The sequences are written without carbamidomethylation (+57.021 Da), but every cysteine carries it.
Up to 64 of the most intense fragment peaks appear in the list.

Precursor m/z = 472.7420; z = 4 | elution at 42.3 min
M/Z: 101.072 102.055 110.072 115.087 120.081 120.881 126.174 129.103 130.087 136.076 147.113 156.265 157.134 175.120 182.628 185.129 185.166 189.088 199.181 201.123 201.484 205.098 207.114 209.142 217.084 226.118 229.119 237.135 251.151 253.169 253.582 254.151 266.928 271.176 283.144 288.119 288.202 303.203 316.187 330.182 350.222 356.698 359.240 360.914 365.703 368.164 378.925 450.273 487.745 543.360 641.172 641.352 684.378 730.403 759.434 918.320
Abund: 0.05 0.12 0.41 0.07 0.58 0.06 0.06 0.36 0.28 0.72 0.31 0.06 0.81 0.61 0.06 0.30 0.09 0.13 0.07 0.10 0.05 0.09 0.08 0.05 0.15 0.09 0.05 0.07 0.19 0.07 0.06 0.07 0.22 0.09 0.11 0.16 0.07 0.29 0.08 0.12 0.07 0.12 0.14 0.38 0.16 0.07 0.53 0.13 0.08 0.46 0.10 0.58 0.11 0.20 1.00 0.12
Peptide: LHVHATAPM[Oxidation]TEAYFGVK
Match probability: 99%
Lower-ranked matches: none close
Modifications: oxidation on M9; Elemental formula: C86H130N22O24S; Calculated monoisotopic mass: 1886.9349 Da; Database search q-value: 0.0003; Precursor neutral mass: 1886.939 Da; Residues the ladder does not order: L1-H2, H4-T6, P8-M9, T10-E11, A12-Y13, G15-V16
Marked peaks: imm(Y) = 136.076, imm(F) = 120.081, b6-H2O = 641.352, imm(H) = 110.072, y1-H2O = 129.103, y1 = 147.113, y3 = 303.203, y1-NH3 = 130.087, b7 = 730.403, b2 = 251.151, b7(2+) = 365.703, y4 = 450.273, imm(E) = 102.055, b7-H2O(2+) = 356.698, b6(2+) = 330.182, y6 = 684.378, b9(2+) = 487.745, internal YFG = 368.164, b3 = 350.222

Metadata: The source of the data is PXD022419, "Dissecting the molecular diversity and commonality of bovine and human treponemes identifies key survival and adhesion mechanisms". Enzyme: trypsin. These spectra were measured on Q Exactive.